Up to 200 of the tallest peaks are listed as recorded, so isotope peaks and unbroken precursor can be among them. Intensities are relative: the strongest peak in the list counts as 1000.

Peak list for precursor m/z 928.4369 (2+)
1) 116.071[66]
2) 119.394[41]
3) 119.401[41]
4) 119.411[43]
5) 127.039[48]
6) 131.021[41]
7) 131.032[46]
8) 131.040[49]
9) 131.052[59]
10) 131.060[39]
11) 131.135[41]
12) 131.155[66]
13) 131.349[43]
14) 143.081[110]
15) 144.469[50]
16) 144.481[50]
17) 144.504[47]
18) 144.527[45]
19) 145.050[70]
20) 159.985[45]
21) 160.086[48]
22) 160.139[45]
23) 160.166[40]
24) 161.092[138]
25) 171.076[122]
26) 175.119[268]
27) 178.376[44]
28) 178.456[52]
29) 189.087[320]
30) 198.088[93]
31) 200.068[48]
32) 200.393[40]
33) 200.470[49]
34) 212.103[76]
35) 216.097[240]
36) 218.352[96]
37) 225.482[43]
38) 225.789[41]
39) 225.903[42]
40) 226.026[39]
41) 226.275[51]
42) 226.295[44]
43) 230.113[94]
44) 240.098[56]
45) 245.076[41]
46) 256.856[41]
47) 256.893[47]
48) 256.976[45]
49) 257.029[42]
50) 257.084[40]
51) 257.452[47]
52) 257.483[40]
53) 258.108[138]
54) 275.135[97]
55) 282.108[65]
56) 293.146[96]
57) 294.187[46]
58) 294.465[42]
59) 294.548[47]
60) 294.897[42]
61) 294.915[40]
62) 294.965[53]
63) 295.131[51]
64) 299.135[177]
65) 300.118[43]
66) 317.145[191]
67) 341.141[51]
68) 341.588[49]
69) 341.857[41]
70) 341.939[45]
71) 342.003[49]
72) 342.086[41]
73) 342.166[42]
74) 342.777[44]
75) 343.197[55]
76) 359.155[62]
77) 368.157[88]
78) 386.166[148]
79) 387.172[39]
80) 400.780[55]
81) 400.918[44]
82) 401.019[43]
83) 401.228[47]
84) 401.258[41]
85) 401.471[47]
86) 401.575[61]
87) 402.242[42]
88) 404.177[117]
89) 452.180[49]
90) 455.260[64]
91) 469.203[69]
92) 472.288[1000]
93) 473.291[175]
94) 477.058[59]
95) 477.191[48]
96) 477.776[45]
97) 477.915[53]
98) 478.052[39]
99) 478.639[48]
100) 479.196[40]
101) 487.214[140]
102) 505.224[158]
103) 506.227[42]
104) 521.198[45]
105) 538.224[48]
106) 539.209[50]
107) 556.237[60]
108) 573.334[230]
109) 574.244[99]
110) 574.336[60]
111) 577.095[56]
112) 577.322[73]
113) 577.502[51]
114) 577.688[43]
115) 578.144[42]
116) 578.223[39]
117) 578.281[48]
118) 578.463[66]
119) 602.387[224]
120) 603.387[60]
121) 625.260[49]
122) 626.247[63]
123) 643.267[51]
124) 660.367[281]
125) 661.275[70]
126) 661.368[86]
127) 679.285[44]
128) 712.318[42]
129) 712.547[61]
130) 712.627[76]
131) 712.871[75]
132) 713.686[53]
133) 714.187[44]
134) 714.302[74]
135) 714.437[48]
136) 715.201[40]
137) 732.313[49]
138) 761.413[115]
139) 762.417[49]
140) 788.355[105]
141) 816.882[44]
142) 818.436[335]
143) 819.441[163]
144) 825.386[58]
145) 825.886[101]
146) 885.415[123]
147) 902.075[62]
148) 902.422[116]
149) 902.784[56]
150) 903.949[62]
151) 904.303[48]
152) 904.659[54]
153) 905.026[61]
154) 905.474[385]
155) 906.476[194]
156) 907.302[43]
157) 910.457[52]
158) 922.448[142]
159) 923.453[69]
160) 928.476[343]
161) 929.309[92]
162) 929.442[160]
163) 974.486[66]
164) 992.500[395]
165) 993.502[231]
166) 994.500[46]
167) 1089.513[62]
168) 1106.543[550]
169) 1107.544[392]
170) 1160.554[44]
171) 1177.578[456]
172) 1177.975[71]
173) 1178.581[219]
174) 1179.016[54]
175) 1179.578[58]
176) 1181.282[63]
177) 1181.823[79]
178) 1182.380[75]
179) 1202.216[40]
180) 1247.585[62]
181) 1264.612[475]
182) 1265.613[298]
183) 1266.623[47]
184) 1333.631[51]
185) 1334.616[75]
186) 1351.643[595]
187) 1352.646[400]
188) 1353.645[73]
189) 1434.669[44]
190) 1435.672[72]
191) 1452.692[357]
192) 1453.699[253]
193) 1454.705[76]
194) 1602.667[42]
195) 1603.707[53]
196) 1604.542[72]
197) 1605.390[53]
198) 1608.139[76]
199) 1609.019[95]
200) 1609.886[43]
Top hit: STSQTSSANSSGTSTPTVR - 99%
Modifications: none
Formula: C71H122N24O34
Explained intensity: 58%
Bond coverage: 14 of 18
Source protein: Nitrogen regulatory protein areA GATA-like domain-containing protein (A0A0F7SKR6)
Organism: Phaffia rhodozyma
Observed mass: 1854.859 Da
Order not shown by the fragments: S1-T2, S3-Q4, P16-V18
Fragment assignments: a2+ at 161.092, b2-H2O+ at 171.076, y1+ at 175.119, b2+ at 189.087, SQ-H2O internal at 198.088, QT-H2O internal at 212.103, SQ internal at 216.097, QT internal at 230.113, b3-H2O+ at 258.108, TSQ-H2O internal at 299.135, TSQ internal at 317.145, b4-H2O+ at 386.166, b4-H2O+ M+1 at 387.172, b4+ at 404.177, y4-NH3+ at 455.260, y4+ at 472.288, y4+ M+1 at 473.291, b5-H2O+ at 487.214, b5+ at 505.224, b5+ M+1 at 506.227, y5+ at 573.334, b6-H2O+ at 574.244, y5+ M+1 at 574.336, y6+ at 660.367, b7-H2O+ at 661.275, y6+ M+1 at 661.368, b7+ at 679.285, b8-H2O+ at 732.313, y7+ at 761.413, y7+ M+1 at 762.417, y8+ at 818.436, y8+ M+1 at 819.441, y17-H2O++ at 825.386, y17-NH3++ at 825.886, y9+ at 905.474, y9+ M+1 at 906.476, y10-H2O+ at 974.486, y10+ at 992.500, y10+ M+1 at 993.502, y10+ M+2 at 994.500, y11-NH3+ at 1089.513, y11+ at 1106.543, y11+ M+1 at 1107.544, y12-NH3+ at 1160.554, y12+ at 1177.578, y12+ M+1 at 1178.581, y12+ M+2 at 1179.578, y13-NH3+ at 1247.585, y13+ at 1264.612, y13+ M+1 at 1265.613, y13+ M+2 at 1266.623, y14-H2O+ at 1333.631, y14-NH3+ at 1334.616, y14+ at 1351.643, y14+ M+1 at 1352.646, y14+ M+2 at 1353.645, y15-H2O+ at 1434.669, y15-NH3+ at 1435.672, y15+ at 1452.692, y15+ M+1 at 1453.699, y15+ M+2 at 1454.705

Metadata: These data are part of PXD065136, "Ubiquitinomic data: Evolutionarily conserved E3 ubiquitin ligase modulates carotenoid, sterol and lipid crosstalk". Species: Phaffia rhodozyma. Experimental condition: strain: CBS 6938; material: cells; time: 12 h culture; extract: K-ε-GG ubiquitin remnant peptide enrichment. Cleaved with trypsin. Instrument: Q Exactive HF-X; fragmentation: HCD.